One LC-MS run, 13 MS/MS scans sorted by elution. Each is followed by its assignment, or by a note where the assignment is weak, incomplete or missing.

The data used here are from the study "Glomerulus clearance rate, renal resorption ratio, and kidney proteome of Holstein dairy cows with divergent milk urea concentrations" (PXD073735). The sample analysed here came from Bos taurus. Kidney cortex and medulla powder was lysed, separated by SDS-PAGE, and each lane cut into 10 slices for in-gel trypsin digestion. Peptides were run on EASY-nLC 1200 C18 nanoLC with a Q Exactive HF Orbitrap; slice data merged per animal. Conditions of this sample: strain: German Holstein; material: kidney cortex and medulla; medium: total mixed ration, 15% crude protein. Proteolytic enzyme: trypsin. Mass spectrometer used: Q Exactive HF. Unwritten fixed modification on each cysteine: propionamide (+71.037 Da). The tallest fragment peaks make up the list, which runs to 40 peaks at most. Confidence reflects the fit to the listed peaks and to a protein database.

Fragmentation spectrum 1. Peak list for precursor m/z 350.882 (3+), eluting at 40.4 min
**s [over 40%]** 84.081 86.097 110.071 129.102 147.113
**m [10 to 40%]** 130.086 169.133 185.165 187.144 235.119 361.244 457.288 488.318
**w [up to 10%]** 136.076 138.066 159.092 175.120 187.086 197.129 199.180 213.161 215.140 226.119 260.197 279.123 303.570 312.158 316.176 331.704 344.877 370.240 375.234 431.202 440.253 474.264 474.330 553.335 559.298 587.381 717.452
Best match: HPVDKLTIK
Reliability: 0.99
Elemental formula: C48H83N13O13
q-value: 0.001
Assignments: 84.081 [imm. K-NH3], 86.097 [imm. L/I], 110.071 [imm. H], 129.102 [y1-H2O], 130.086 [y1-NH3], 147.113 [y1], 169.133 [int(PV-CO)], 187.144 [int(LT-CO)], 197.129 [int(PV)], 215.140 [int(LT)], 235.119 [b2], 260.197 [y2], 312.158 [int(PVD)], 316.176 [b3-H2O], 344.877 [precursor-H2O(3+)], 361.244 [y3], 431.202 [b4-H2O], 440.253 [int(PVDK)], 457.288 [y8(2+)], 474.330 [y4], 553.335 [int(PVDKL)], 559.298 [b5-H2O], 717.452 [y6]

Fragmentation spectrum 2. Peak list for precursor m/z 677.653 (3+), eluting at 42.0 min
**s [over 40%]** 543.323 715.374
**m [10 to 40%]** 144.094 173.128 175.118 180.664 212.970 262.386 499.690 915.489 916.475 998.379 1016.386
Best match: SGGSEHSTEGSVSLGDGPLTR selected as M+1
Reliability: 0.90
Elemental formula: C81H132N26O35
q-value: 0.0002
Assignments: 175.118 [y1], 499.690 [b11-H2O(2+)], 543.323 [y5], 715.374 [y7], 915.489 [y9], 998.379 [b11-H2O], 1016.386 [b11]

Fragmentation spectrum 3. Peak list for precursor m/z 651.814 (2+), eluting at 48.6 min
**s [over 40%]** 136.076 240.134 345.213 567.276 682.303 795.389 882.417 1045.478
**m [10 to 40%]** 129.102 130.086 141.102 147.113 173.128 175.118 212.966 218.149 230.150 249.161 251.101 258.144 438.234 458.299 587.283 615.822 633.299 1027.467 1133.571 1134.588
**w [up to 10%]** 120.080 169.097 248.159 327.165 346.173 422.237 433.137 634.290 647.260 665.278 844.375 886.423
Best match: GSIYSLN(deam)EGYAK
Reliability: 0.99
Elemental formula: C58H87N13O21
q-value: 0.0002
Assignments: 129.102 [y1-H2O], 130.086 [y1-NH3], 136.076 [imm. Y], 147.113 [y1], 218.149 [y2], 230.150 [a3], 240.134 [b3-H2O], 251.101 [int(YS)], 258.144 [b3], 438.234 [y4], 567.276 [y5], 665.278 [y6-NH3], 682.303 [y6], 795.389 [y7], 882.417 [y8], 1027.467 [y9-H2O], 1045.478 [y9]

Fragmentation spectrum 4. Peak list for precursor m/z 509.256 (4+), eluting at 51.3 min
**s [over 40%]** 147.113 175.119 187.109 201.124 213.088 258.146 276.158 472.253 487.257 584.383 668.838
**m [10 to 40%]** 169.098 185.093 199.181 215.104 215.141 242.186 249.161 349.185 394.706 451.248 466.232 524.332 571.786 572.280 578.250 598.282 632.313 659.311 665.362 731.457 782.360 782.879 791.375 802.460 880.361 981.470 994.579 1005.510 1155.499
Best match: ATEAPAGVPPHPQDLEFTR selected as M+1
Reliability: 0.90
Elemental formula: C90H137N25O29
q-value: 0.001
Assignments: 175.119 [y1], 571.786 [y9(2+)], 598.282 [b7], 665.362 [y5], 668.838 [y11(2+)], 1005.510 [y8]

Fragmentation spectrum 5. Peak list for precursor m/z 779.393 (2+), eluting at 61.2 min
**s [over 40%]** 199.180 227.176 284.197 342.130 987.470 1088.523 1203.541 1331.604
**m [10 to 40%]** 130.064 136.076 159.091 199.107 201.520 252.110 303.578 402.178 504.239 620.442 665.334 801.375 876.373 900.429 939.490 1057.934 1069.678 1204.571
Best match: ILGADTSVDLEET(-h2o)GR
Reliability: 0.30
Other candidates: ILGADTSVD(-h2o)LEETGR, 0.25; ILGADTSVDLE(-h2o)ETGR, 0.15; ILGADTSVDLEE(-h2o)TGR, 0.15
Localization is not certain.
Assignments (top candidate): 199.180 [a2], 227.176 [b2], 284.197 [b3], 342.130 [int(EET(-h2o))], 801.375 [y7], 900.429 [y8], 987.470 [y9], 1088.523 [y10], 1203.541 [y11], 1331.604 [y13]

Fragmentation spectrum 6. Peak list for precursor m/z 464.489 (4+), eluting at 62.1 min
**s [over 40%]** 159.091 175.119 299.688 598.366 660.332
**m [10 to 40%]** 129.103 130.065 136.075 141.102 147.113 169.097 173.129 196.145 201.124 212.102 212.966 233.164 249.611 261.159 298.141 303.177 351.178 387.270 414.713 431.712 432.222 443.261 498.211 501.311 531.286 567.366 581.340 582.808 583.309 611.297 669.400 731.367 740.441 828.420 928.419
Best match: HNVM(ox)ISTEWAAPNVLR selected as M+1
Reliability: 0.98
Elemental formula: C81H128N24O24S
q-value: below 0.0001
Assignments: 141.102 [int(AP-CO)], 159.091 [imm. W], 169.097 [int(AP)], 173.129 [int(IS-CO)], 175.119 [y1], 201.124 [int(IS)], 212.102 [int(PN)], 249.611 [b4(2+)], 299.688 [y5(2+)], 351.178 [b3], 387.270 [y3], 498.211 [b4], 501.311 [y4], 581.340 [y5-NH3], 598.366 [y5], 611.297 [b5], 669.400 [y6], 740.441 [y7], 928.419 [b8]

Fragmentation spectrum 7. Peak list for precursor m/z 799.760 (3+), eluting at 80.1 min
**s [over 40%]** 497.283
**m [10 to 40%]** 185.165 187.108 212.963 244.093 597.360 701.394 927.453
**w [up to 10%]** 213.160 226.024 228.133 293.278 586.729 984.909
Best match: AGDLGVDLTSKLSVISVEDPPQR selected as M+1
Reliability: 0.60
Assignments: 185.165 [int(VI-CO)], 187.108 [int(SV)], 213.160 [int(VI)], 244.093 [b3], 497.283 [y4], 927.453 [y8]

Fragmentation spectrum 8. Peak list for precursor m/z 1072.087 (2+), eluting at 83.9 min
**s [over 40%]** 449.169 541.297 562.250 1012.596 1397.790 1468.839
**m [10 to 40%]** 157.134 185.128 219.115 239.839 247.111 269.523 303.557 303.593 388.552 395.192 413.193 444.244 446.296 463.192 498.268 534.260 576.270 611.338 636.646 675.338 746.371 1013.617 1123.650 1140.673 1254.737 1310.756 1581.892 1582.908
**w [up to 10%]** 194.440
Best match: M(ox)VSDLIASGIQPLQN(deam)LSVLK
Reliability: 0.65
Other candidates: M(ox)VSDLIASGIQPLQ(deam)NLSVLK, 0.25
Localization is not certain.
Assignments (top candidate): 157.134 [int(IA-CO)], 185.128 [int(IA)], 219.115 [a2], 247.111 [b2], 446.296 [y4], 449.169 [b4], 534.260 [a5], 562.250 [b5], 611.338 [b6-CH4SO], 675.338 [b6], 746.371 [b7], 1012.596 [y9], 1123.650 [y10-NH3], 1140.673 [y10], 1310.756 [y12], 1397.790 [y13], 1468.839 [y14], 1581.892 [y15], 1582.908 [y15 M+1]

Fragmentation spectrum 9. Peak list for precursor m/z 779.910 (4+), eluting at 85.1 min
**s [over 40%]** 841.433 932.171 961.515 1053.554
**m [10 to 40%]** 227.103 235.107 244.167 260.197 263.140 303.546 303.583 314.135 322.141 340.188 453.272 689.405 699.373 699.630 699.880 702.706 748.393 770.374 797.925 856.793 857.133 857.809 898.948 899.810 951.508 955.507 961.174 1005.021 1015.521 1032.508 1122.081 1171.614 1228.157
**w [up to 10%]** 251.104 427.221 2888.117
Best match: AYSPELIVHPVLDSPEAVRDVEQWLPR selected as M+1
Reliability: 0.99
Elemental formula: C142H219N37O42
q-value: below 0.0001
Assignments: 227.103 [int(PE)], 235.107 [b2], 251.104 [int(YS)], 314.135 [int(SPE)], 322.141 [b3], 340.188 [int(PEL)], 427.221 [int(SPEL)], 453.272 [int(PELI)], 699.373 [y24(4+)], 702.706 [y18(3+)], 748.393 [y19(3+)], 797.925 [y13(2+)], 841.433 [y14(2+)], 856.793 [y22(3+)], 857.133 [y22(3+) M+1], 898.948 [y15(2+)], 899.810 [y23(3+)], 932.171 [y24(3+)], 955.507 [y16(2+)], 961.174 [y25(3+)], 961.515 [y25(3+) M+1], 1005.021 [y17(2+)], 1015.521 [y26(3+)], 1053.554 [y18(2+)], 1122.081 [y19(2+)], 1171.614 [y20(2+)], 1228.157 [y21(2+)]

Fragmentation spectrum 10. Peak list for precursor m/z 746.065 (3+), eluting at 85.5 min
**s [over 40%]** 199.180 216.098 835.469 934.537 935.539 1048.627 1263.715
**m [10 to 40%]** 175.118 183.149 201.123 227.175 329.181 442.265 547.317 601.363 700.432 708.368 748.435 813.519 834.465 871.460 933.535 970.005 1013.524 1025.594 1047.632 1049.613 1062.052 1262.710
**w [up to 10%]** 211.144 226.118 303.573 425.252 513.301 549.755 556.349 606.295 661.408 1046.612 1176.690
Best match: LPSGLEDVSKYPDLVAELLR + a sodium ion in place of a proton (+21.982 Da) (site open)
Reliability: 0.40
Assignments: 175.118 [y1], 183.149 [a2], 211.144 [b2], 513.301 [y9(2+)], 601.363 [y5], 606.295 [b11(2+)], 700.432 [y6], 708.368 [y19(3+)], 813.519 [y7], 970.005 [y17(2+)], 1013.524 [y18(2+)], 1025.594 [y9], 1062.052 [y19(2+)]

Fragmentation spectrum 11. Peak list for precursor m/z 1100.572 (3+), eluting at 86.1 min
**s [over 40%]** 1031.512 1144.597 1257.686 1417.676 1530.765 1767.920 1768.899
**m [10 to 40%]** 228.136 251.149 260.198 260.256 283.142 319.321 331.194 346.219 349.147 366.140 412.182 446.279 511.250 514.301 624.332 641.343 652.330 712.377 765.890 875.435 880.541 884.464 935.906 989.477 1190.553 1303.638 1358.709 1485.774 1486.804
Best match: HLLNYAYNSNINIPNAEVLLNNEIDWLK selected as M+2
Reliability: 0.99
Elemental formula: C150H229N39O45
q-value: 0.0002
Assignments: 228.136 [int(LN)], 251.149 [b2], 260.198 [y2], 283.142 [int(PNA)], 346.219 [b3-H2O], 349.147 [int(NYA)], 412.182 [int(PNAE)], 446.279 [y3], 511.250 [int(PNAEV)], 624.332 [int(PNAEVL)], 641.343 [b5], 652.330 [b11(2+)], 712.377 [b6], 765.890 [b13(2+)], 875.435 [b7], 884.464 [y15(2+)], 989.477 [b8], 1031.512 [y8], 1144.597 [y9], 1190.553 [b10], 1257.686 [y10], 1303.638 [b11], 1417.676 [b12], 1485.774 [y12], 1530.765 [b13], 1767.920 [y15]

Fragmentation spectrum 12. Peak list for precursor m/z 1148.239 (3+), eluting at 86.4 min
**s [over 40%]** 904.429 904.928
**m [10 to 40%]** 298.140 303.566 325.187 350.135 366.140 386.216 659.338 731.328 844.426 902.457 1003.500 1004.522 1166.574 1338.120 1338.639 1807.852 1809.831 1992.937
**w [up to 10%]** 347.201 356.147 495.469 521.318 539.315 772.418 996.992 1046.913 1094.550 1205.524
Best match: DYALLTLPAEFASQLPPDGGAFYTPETIDTAR selected as M+2
Reliability: 0.60
Assignments: 298.140 [int(PAE)], 347.201 [y3], 350.135 [b3], 659.338 [b6-H2O], 772.418 [b7-H2O], 902.457 [y8], 904.429 [y17(2+)], 904.928 [y17(2+) M+1], 1003.500 [y9], 1166.574 [y10], 1807.852 [y17]

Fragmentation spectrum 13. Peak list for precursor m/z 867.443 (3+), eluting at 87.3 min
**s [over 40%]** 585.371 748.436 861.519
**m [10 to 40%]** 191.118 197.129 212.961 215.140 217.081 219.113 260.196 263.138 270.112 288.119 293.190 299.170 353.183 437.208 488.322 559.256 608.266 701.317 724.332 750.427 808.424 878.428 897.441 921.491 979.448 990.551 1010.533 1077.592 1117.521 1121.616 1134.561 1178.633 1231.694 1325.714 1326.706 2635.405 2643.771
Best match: AFSEAAFTTAYLFTSELYPTVLR selected as M+2
Reliability: 0.90
Elemental formula: C123H180N26O36
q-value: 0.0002
Assignments: 191.118 [a2], 217.081 [int(SE)], 219.113 [b2], 288.119 [int(SEA)], 293.190 [y5(2+)], 488.322 [y4], 559.256 [b6-H2O], 585.371 [y5], 724.332 [b7], 748.436 [y6], 861.519 [y7], 979.448 [b10-H2O], 990.551 [y8], 1077.592 [y9], 1178.633 [y10], 1325.714 [y11]